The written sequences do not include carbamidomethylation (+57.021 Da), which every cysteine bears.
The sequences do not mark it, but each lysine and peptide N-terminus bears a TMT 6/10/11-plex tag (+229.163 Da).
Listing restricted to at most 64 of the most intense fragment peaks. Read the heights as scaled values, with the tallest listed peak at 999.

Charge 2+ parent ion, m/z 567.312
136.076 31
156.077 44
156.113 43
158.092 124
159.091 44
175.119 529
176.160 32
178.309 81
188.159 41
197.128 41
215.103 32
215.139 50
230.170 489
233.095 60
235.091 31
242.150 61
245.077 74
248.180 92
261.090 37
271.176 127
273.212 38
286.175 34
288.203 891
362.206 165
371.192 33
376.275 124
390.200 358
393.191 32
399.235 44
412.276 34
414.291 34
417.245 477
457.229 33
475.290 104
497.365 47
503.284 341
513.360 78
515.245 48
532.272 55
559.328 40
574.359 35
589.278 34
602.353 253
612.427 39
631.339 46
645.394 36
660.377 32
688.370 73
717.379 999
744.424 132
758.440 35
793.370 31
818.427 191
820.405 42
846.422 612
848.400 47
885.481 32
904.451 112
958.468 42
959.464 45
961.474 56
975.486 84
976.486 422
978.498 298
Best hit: CLVDELR, probability 0.99
PTMs: only the fixed ones; Share of listed intensity explained: 70%; Cleavages seen: 6 of 6
Peak assignments: y1 at 175.119; y2 at 288.203; y3 at 417.245; y4 at 532.272; y5 at 631.339; y6 at 744.424; b1 at 390.200; b2 at 503.284; b3 at 602.353; b4 at 717.379; b5 at 846.422; y1-NH3 at 158.092; y2-NH3 at 271.176; y3-H2O at 399.235; y4-NH3 at 515.245; a1 at 362.206; a2 at 475.290; a3 at 574.359; a5 at 818.427; int VD at 215.103; int DE at 245.077; int LVDE at 457.229; tag ion at 230.170

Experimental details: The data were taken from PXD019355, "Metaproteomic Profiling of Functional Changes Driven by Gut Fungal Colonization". Sample organism: Mus musculus. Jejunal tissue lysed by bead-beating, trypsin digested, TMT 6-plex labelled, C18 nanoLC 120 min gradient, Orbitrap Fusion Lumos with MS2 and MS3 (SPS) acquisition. Sample details: material: jejunal tissue. Digestion was done with trypsin. Tandem mass spectra were obtained on Orbitrap Fusion Lumos by means of HCD fragmentation.